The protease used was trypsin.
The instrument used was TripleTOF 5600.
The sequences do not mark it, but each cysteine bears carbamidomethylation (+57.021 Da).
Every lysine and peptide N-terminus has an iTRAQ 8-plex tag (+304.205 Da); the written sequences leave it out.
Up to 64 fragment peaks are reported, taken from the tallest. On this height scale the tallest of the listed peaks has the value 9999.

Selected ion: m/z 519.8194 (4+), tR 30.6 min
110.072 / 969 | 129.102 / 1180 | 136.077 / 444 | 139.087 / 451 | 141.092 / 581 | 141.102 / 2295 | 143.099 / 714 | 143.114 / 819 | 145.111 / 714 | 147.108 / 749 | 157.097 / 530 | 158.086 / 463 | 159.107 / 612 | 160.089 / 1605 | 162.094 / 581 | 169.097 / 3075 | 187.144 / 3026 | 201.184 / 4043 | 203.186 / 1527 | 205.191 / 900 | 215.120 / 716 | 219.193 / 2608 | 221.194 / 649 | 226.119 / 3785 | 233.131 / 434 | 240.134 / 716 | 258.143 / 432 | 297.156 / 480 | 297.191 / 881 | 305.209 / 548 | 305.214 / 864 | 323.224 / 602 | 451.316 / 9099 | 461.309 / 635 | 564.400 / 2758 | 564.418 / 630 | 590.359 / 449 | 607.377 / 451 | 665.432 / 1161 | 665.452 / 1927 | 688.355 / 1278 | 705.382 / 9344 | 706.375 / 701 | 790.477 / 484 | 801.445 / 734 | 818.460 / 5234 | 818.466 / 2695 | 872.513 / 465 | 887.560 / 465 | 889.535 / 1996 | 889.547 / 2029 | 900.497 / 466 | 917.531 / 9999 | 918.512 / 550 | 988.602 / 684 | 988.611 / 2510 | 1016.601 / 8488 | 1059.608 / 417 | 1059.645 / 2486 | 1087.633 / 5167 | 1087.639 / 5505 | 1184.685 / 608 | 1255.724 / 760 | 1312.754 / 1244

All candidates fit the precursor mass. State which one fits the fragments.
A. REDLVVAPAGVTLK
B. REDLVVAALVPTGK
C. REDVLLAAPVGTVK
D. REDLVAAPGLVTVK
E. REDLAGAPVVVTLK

Selected: A, REDLVVAPAGVTLK. The matched b and y ions number 13 for A, 8 for B, 5 for C, 7 for D and 8 for E.

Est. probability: 0.99
Peak annotations: 129.102 is int GV-CO | 141.102 is int AP-CO | 157.097 is int GV | 169.097 is int AP | 226.119 is int PAG | 240.134 is int APA | 258.143 is int GVT | 297.156 is int APAG | 305.214 is cleaved tag | 451.316 is y1 | 461.309 is b1 | 564.400 is y2 | 590.359 is b2 | 665.452 is y3 | 688.355 is b3-NH3 | 705.382 is b3 | 801.445 is b4-NH3 | 818.466 is b4 | 889.535 is a5 | 900.497 is b5-NH3 | 917.531 is b5 | 988.602 is a6 | 1016.601 is b6 | 1059.645 is a7 | 1087.639 is b7 | 1184.685 is b8 | 1255.724 is b9 | 1312.754 is b10